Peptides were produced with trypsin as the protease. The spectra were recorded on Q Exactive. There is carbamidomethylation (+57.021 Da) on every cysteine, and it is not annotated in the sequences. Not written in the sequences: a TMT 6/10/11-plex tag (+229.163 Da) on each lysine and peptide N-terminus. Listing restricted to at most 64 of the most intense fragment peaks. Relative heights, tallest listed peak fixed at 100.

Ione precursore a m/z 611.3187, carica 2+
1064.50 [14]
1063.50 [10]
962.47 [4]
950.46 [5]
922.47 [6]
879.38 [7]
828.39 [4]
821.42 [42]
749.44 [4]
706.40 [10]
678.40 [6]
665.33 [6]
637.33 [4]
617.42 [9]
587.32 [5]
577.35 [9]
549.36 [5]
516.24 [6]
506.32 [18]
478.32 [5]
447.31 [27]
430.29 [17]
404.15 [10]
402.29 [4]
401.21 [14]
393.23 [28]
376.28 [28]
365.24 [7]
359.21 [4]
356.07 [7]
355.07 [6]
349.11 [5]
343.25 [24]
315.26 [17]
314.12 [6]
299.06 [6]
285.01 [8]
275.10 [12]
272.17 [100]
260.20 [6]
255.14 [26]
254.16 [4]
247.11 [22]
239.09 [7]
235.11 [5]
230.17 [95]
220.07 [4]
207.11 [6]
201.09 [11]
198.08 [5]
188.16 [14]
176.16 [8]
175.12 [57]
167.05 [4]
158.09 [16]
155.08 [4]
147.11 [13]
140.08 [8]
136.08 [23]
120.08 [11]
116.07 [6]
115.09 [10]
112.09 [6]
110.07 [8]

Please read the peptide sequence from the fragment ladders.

A precursor at m/z 611.3187 with charge 2+ means a neutral mass of 1220.623 Da.

The y ions, taken from the C-terminus, build up from water plus a proton (19.018):
y1 175.12: +156.10 = R
y2 272.17: +97.05 = P
y3 401.21: +129.04 = E
y4 516.24: +115.03 = D
y(n) 879.38: +363.14 = an open gap
Going from the last y ion to the whole peptide (MH+): 342.25 = L/I with the terminal +229.16

b ladder, read from the N-terminal end, beginning with a proton (1.007):
b1 343.25: +342.24 = L/I with the terminal +229.16
b2 430.29: +87.04 = S
b3 577.35: +147.06 = F
b4 706.40: +129.05 = E
b5 821.42: +115.02 = D
b6 950.46: +129.04 = E
How far from the last b ion to MH+ minus water? 253.16 = a gap that fits P + R (order open)

Answer: the peptide is ISFEDEPR, with calculated mass 1220.624 Da. The steps do not tell L from I, so the letters chosen there are not shown by the ladders.

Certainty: very strong, 99%
Matched peaks:
175.12 y1 +R
272.17 y2 +P
401.21 y3 +E
516.24 y4 +D
879.38 y7 +SFE
343.25 b1 +I
430.29 b2 +S
577.35 b3 +F
706.40 b4 +E
821.42 b5 +D
950.46 b6 +E
158.09 y1-NH3
254.16 y2-H2O
255.14 y2-NH3
315.26 a1
402.29 a2
549.36 a3
678.40 a4
922.47 a6
207.11 internal-SF-CO
235.11 internal-SF
112.09 imm(R-NH3)
120.08 imm(F)
230.17 whole tag